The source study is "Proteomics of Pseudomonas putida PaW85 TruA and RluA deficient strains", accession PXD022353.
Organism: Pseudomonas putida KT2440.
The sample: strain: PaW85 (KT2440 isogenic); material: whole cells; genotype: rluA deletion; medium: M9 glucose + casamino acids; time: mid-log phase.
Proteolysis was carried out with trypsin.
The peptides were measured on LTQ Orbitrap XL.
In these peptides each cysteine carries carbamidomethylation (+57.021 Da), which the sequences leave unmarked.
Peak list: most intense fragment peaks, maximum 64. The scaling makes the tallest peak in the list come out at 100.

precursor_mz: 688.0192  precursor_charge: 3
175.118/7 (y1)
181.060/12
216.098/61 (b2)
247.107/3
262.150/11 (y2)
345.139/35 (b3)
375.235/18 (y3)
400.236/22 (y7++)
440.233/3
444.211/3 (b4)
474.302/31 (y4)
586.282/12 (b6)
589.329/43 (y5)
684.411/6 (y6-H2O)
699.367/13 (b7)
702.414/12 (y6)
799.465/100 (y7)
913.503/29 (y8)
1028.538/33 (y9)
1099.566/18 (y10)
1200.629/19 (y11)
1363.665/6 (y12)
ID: SQEVAALYTADNPLDVLSR - very strong
Modified residues: none | Molecular formula: C89H144N24O32 | Precursor error: -1.0 ppm | Bonds covered: 16 of 18 | Protein match: Protease involved in Microcin B17 maturation and in sensitivity to the DNA gyrase inhibitor LetD (tldD, Q88PB0) | Residues: 115-133 | Precursor neutral mass: 2061.036 Da